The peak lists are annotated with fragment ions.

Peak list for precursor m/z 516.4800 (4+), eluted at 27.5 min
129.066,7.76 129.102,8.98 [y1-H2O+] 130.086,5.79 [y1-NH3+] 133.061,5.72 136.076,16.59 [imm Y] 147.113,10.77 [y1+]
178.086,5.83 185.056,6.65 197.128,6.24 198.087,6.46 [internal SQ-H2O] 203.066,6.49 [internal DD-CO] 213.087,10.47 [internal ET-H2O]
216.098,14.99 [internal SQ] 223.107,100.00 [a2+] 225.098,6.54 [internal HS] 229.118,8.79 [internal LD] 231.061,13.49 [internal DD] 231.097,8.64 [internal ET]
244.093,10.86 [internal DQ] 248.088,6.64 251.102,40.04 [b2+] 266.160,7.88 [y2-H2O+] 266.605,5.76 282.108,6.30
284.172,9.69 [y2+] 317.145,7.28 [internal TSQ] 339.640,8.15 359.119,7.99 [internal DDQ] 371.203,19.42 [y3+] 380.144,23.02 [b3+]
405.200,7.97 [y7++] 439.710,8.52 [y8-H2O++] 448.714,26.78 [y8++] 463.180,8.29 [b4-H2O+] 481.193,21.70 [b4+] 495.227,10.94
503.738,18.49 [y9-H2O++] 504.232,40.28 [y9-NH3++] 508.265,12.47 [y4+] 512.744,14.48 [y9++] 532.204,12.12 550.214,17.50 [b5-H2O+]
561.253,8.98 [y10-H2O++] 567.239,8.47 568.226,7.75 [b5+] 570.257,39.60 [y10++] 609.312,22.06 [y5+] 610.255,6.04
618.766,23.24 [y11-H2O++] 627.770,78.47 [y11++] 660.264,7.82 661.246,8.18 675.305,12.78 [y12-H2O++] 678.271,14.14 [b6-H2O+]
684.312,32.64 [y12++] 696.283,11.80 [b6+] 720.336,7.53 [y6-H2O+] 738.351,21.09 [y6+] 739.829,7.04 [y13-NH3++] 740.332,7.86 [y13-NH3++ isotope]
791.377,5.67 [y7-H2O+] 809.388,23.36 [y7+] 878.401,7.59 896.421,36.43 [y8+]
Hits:
  SYETSQLDDQSAETHSHK (99%)
PTMs: none
Molecular formula: C84H127N25O36
Error: +1.6 ppm
Matched intensity: 88%
Bond coverage: 16 of 17
Taxon: Homo sapiens
Observed mass: 2061.891 Da
Residues the ladder does not order: S1-Y2

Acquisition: The sample material stems from Homo sapiens. Fragment ions were generated by HCD.